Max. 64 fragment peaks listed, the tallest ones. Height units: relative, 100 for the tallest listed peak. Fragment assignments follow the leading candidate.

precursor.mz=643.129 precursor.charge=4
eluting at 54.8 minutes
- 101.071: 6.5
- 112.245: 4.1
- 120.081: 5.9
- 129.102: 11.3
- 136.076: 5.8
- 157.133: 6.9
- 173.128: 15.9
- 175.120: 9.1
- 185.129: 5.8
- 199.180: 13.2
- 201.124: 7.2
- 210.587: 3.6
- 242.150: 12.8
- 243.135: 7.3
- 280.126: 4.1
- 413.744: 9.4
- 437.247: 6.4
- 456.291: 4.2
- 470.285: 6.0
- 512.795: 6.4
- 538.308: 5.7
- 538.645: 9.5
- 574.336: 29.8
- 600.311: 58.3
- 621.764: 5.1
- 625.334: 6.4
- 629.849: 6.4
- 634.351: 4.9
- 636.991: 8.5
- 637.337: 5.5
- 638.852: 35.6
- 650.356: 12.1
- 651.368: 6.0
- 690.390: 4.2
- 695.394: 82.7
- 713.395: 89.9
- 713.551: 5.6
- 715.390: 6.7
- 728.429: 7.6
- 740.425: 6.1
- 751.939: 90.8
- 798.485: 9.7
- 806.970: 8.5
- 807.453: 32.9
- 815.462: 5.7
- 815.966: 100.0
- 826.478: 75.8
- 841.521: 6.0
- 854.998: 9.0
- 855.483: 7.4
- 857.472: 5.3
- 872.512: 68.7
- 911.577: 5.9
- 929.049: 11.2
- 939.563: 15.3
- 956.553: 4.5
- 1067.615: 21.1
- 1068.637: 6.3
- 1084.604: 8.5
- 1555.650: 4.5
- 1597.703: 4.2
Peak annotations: 815.966 = y13(2+), 751.939 = y12(2+), 713.395 = b7, 695.394 = y11(2+), 826.478 = b8, 872.512 = y14(2+), 600.311 = b6, 638.852 = y10(2+), 807.453 = y13-NH3(2+), 574.336 = y9(2+), 1067.615 = b10, 939.563 = b9, 242.150 = LQ internal, 650.356 = y5, 929.049 = y15(2+), 798.485 = a8, 413.744 = b8(2+), 175.120 = y1, 806.970 = y13-H2O(2+), 243.135 = LE internal, 101.071 = imm(Q), 437.247 = y3, 629.849 = y10-H2O(2+), 470.285 = b9(2+), 136.076 = imm(Y)
Ranking:
  RGITGDILLQLLELRLDNVVYR (99%)
Matched intensity: 77%
Bonds covered: 11 of 21
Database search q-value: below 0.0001
Protein's organism: Akkermansia muciniphila

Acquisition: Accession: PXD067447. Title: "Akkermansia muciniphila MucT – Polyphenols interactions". The sample comes from Akkermansia muciniphila ATCC BAA-835. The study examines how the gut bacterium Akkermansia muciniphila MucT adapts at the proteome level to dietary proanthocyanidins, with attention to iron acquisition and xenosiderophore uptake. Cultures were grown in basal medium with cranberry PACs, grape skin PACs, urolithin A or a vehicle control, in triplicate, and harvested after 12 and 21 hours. Experimental condition: strain: MucT (ATCC BAA-835); material: cells; medium: basal medium; treatment: vehicle control; time: 21 h. The sample was digested using trypsin. Spectra were acquired by HCD fragmentation; the instrument was Orbitrap Exploris 480.